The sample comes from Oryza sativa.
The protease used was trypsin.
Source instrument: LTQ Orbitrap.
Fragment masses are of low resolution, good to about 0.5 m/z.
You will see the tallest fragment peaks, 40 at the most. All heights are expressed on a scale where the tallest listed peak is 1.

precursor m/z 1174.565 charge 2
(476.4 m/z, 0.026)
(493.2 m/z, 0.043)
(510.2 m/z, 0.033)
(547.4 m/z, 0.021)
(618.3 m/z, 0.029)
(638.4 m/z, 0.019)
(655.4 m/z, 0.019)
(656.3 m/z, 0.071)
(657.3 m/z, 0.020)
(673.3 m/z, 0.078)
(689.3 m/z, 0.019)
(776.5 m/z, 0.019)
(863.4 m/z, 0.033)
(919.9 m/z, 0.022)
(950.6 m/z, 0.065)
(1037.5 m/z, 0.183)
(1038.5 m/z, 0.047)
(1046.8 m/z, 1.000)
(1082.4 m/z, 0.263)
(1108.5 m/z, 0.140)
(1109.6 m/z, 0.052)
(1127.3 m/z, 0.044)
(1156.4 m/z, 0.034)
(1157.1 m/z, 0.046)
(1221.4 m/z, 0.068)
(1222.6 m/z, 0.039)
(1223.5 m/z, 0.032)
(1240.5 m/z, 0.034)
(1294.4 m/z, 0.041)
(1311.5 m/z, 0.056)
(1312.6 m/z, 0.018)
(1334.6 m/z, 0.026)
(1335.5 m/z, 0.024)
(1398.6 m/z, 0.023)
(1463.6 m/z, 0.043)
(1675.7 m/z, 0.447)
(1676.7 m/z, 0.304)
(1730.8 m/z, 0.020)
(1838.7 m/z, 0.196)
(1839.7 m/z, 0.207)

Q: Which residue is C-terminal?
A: It is lysine (K).

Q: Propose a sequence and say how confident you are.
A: ANAPGVYPDELLASSSSAAADVDK (high, 99%)

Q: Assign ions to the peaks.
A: 1046.8 is y21++; 1675.7 is y17; 1676.7 is y17 iso1; 1082.4 is y22++; 1839.7 is y18 iso1; 1838.7 is y18; 1037.5 is y11; 1108.5 is y12; 673.3 is b7; 656.3 is b7-NH3; 1221.4 is y13; 950.6 is y10; 1311.5 is b13; 1038.5 is y11 iso1; 1127.3 is b11; 493.2 is b6-NH3; 1463.6 is y15; 1294.4 is b13-NH3; 1240.5 is b12; 863.4 is y9; 510.2 is b6; 618.3 is y6; 1334.6 is y14; 1335.5 is y14 iso1; 1398.6 is b14; 919.9 is y18++; 547.4 is y5; 1730.8 is b18; 657.3 is b7-NH3 iso1; 689.3 is y7; 1312.6 is b13 iso1

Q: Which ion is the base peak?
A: m/z: 1046.8 | Ion: y21++ | Description: the last 21 residues (PGVYPDELLASSSSAAADVDK), charge 2+

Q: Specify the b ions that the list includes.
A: b6, b7, b11, b12, b13, b14 and b18.